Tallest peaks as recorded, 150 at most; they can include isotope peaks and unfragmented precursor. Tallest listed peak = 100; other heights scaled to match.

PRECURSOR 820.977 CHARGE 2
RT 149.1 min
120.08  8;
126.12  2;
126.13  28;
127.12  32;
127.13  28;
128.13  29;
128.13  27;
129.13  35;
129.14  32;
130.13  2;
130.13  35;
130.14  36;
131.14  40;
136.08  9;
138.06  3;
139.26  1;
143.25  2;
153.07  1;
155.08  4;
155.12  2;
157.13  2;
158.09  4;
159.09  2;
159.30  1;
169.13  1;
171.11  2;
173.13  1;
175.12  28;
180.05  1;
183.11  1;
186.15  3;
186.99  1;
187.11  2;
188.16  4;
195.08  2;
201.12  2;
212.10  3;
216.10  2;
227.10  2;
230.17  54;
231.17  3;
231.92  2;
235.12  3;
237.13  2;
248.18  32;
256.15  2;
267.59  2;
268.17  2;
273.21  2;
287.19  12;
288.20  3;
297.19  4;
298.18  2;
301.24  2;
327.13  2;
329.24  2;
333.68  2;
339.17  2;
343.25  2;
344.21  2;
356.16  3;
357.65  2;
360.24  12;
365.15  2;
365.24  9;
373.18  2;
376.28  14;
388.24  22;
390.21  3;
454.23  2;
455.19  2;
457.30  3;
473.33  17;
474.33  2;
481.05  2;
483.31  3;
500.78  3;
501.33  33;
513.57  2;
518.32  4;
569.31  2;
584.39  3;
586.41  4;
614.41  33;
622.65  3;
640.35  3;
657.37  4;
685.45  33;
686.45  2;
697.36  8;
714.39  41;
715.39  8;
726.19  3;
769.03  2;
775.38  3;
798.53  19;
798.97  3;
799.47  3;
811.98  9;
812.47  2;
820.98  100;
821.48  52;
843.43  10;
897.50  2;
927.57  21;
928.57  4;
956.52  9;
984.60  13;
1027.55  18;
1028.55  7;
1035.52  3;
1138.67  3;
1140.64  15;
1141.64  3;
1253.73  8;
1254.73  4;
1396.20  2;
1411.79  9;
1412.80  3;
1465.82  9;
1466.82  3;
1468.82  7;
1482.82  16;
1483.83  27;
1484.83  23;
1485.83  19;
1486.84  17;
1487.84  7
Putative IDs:
1. (tmt)-GTLLALEGPGLSQR, 0.99
Mods: a TMT 6/10/11-plex tag on the N-terminus | Monoisotopic mass: 1639.9460 Da | Share of listed intensity explained: 75% | Cleavages seen: 11 of 13 | Protein match: Thrombospondin-2 (THBS2, P35442) | Residues: 98-111
Peak labels: 126.12 [reporter], 126.13 [reporter], 127.12 [reporter], 127.13 [reporter], 128.13 [reporter], 128.13 [reporter], 129.13 [reporter], 129.14 [reporter], 130.13 [reporter], 130.13 [reporter], 130.14 [reporter], 131.14 [reporter], 155.08 [internal GP], 158.09 [y1-NH3], 171.11 [internal GL], 173.13 [internal LS-CO], 175.12 [y1], 183.11 [internal LS-H2O], 201.12 [internal LS], 212.10 [internal GPG], 216.10 [internal SQ], 230.17 [whole tag], 231.17 [whole tag isotope], 268.17 [internal PGL], 287.19 [b1], 360.24 [a2], 373.18 [y3-NH3], 388.24 [b2], 390.21 [y3], 473.33 [a3], 474.33 [a3 isotope], 483.31 [b3-H2O], 501.33 [b3], 586.41 [a4], 614.41 [b4], 640.35 [y6-NH3], 657.37 [y6], 685.45 [b5], 686.45 [b5 isotope], 697.36 [y7-NH3], 714.39 [y7], 715.39 [y7 isotope], 798.53 [b6], 811.98 [parent-H2O 2+], 812.47 [parent-H2O 2+ isotope], 820.98 [parent 2+], 821.48 [parent 2+ isotope], 843.43 [y8], 927.57 [b7], 928.57 [b7 isotope], 956.52 [y9], 984.60 [b8], 1027.55 [y10], 1028.55 [y10 isotope], 1138.67 [b10], 1140.64 [y11], 1141.64 [y11 isotope], 1253.73 [y12], 1254.73 [y12 isotope]

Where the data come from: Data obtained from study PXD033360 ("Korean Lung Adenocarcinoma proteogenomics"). The analysed material came from Homo sapiens. Protein digestion was performed with trypsin. Spectra were recorded on Q Exactive using HCD fragmentation.